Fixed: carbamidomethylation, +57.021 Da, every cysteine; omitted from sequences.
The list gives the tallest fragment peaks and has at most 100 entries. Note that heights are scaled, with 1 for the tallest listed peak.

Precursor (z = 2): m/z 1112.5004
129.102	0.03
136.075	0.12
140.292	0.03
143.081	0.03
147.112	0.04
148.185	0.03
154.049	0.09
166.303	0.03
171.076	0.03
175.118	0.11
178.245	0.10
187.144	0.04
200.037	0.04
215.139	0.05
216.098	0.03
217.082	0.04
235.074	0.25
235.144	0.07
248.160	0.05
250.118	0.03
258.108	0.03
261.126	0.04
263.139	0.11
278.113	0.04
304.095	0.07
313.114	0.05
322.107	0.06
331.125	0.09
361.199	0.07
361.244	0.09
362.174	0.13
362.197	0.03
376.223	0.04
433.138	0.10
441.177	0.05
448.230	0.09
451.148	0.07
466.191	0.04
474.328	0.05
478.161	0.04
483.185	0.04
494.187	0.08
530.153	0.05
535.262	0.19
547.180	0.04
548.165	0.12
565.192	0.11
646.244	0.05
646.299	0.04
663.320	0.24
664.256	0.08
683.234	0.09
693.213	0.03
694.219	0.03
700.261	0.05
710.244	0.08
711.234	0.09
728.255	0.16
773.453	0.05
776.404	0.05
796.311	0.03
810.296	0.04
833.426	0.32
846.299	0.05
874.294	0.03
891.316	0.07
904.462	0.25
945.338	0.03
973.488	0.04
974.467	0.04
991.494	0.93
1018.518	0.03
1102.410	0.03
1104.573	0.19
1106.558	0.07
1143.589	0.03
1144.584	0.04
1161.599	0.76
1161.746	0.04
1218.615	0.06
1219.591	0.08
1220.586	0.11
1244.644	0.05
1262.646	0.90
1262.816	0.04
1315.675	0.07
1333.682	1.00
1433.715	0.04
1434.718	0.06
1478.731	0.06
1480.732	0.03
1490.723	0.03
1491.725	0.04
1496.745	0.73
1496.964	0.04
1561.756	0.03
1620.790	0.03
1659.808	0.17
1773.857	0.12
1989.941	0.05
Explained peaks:
136.075,Imm-Y
171.076,b2-CH4SO
175.118,y1
216.098,QS internal
217.082,SE internal
235.074,b2
250.118,NY-CO internal
258.108,b3-CH4SO
278.113,NY internal
304.095,b3-H2O
313.114,SEN-H2O internal
322.107,b3
331.125,SEN internal
361.199,y2
433.138,b4-H2O
441.177,NYY internal
448.230,y3
451.148,b4
478.161,M(+15.99)SEN internal
494.187,SENY internal
535.262,y4
547.180,b5-H2O
548.165,b5-NH3
565.192,b5
646.299,y5-NH3
663.320,y5
664.256,b6-CH4SO
700.261,a6
710.244,b6-H2O
711.234,b6-NH3
728.255,b6
776.404,y6
833.426,y7
874.294,b7-NH3
891.316,b7
904.462,y8
973.488,y9-H2O
974.467,y9-NH3
991.494,y9
1102.410,b10-H2O
1104.573,y10
1143.589,y11-H2O
1161.599,y11
1244.644,y12-H2O
1262.646,y12
1315.675,y13-H2O
1333.682,y13
1478.731,y14-H2O
1496.745,y14
1659.808,y15
1773.857,y16
1989.941,y18
Best hit: SM(+15.99)SENYYATGLSAGIQSSWR
Est. probability: 0.50
Alternatives: SM(+15.99)SENYYATGISAGIQSSWR, probability 0.50
The sequence fits with Ile and with Leu.
Precursor neutral mass: 2222.986 Da

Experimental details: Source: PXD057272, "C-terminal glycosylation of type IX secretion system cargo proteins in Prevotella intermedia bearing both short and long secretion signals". Sampled organism(s): Prevotella intermedia ATCC 25611 = DSM 20706. The proteins were cleaved with trypsin. Instrument = Orbitrap Fusion Lumos; fragmentation = HCD.